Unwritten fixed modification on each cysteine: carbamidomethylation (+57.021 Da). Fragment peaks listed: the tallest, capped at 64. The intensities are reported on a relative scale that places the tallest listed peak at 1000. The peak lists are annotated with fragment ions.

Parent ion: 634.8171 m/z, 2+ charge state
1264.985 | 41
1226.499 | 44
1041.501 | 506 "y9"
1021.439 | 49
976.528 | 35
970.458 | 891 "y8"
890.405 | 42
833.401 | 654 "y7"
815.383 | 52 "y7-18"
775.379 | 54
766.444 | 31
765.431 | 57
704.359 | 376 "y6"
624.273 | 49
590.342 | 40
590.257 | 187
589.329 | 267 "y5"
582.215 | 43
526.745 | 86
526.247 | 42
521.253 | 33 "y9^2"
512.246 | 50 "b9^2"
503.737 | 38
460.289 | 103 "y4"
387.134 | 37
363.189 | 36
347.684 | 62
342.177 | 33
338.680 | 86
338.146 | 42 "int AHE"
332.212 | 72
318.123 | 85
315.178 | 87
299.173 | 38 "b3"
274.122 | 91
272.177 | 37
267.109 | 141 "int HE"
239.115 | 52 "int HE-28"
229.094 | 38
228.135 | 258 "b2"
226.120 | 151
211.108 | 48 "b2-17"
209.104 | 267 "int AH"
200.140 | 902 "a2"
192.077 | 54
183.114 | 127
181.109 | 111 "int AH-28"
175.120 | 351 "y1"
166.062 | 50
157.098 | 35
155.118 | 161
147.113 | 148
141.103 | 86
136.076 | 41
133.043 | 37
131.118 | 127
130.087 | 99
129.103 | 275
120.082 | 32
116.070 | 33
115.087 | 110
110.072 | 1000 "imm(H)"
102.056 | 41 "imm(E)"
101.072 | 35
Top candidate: NIAHEDEITAR
ID confidence: very strong
Close rivals: none
Elemental formula: C52H85N17O20
Protein match: Tetratricopeptide repeat protein (HMPREF9195_01584, A0AA87NQ19)
Measured neutral mass: 1267.620 Da
Residues the ladder does not order: N1-I2, I8-T9

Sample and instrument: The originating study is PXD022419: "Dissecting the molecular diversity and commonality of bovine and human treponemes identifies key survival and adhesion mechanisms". The sample: organism: Treponema sp. T19; material: cell pellet. For digestion, trypsin was used. The experiment used Q Exactive as its mass spectrometer.